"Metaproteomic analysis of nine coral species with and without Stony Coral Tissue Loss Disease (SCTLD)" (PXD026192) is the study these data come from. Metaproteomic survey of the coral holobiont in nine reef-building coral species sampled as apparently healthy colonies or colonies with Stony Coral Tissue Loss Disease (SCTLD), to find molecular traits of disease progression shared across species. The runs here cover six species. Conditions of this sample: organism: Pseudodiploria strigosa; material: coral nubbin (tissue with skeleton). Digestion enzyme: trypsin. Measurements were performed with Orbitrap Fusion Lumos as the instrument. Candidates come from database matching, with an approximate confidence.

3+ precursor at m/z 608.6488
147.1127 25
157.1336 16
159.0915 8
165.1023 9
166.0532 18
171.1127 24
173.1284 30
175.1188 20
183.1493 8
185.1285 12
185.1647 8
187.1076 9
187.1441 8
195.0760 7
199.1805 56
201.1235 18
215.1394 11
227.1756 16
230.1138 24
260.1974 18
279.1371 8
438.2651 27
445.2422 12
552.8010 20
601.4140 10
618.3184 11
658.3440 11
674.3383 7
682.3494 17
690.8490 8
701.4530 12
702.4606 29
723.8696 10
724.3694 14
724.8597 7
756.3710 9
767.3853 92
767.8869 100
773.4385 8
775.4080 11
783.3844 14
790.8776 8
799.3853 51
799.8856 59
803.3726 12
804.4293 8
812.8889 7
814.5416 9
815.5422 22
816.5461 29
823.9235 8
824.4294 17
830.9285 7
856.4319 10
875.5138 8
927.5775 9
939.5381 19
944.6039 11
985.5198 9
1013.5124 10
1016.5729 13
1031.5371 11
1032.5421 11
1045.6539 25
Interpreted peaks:
175.1188	y1
199.1805	a2
227.1756	b2
438.2651	y7²⁺
552.8010	y10²⁺
618.3184	y11²⁺
682.3494	y12²⁺
767.3853	y14-CH4SO²⁺
767.8869	y14-CH4SO²⁺ 13C
790.8776	y14-NH3²⁺
799.3853	y14²⁺
799.8856	y14²⁺ 13C
875.5138	y7
Best hit: IISM[Oxidation]QMGGDLGQVFRR
Estimated confidence: very likely, 90%
Molecular formula: C77H130N24O23S2
Precursor mass error: +3.5 ppm
Bonds covered: 6 of 15
Precursor neutral mass: 1822.925 Da